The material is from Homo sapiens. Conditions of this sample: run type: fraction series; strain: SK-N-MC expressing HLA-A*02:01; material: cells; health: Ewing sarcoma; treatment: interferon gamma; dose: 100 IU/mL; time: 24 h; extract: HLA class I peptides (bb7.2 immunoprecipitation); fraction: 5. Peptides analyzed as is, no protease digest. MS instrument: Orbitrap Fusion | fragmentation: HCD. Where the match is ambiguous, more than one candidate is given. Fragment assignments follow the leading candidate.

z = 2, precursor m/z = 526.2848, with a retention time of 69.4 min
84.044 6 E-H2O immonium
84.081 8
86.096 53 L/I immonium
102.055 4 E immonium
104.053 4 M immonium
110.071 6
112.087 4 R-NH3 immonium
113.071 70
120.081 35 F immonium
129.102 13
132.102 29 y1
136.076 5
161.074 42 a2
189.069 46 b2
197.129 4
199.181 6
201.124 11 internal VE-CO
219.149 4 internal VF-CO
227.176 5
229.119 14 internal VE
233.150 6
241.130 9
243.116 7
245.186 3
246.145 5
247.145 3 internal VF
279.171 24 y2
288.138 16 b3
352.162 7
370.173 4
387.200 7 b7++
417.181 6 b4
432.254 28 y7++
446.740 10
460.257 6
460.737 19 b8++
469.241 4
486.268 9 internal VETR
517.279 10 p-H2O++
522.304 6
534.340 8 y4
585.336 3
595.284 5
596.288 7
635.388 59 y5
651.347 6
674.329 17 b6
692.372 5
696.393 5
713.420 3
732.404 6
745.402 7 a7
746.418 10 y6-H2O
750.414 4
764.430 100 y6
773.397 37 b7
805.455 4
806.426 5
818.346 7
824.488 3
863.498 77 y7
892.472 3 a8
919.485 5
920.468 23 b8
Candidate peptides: {"GMVETRVFL": "99%"}
Molecular formula: C47H78N12O13S | Mass error: +1.8 ppm | Protein's organism: Homo sapiens | Observed mass: 1050.555 Da | Residues the ladder does not order: G1-M2